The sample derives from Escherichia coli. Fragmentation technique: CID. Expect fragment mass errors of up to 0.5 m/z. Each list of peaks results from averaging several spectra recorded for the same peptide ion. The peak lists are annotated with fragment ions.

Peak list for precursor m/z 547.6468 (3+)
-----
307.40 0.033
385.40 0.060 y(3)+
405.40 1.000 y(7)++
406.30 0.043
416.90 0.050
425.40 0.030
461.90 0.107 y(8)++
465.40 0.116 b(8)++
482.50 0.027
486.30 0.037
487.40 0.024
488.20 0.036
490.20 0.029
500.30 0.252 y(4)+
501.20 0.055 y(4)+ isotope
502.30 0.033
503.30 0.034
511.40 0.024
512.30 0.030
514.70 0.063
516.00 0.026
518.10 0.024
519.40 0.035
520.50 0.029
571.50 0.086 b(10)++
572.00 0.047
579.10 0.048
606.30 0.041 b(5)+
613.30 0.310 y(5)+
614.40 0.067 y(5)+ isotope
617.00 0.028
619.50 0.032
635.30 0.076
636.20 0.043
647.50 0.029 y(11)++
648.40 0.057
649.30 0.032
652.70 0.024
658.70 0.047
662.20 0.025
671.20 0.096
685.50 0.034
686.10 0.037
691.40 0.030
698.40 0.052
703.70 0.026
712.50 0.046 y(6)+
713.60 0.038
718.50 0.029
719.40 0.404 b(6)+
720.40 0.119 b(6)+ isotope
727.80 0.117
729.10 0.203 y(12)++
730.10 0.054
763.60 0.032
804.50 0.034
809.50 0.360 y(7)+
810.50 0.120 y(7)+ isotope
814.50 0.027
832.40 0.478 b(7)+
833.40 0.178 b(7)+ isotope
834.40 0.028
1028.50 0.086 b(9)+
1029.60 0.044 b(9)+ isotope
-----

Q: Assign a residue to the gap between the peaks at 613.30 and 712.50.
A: It works out to 99.20, which fits valine (V) (residue mass 99.07).

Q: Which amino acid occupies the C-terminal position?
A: The residue is arginine (R).

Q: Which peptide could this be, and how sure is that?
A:
#1 AIYEEIIPVLDLPR [confident]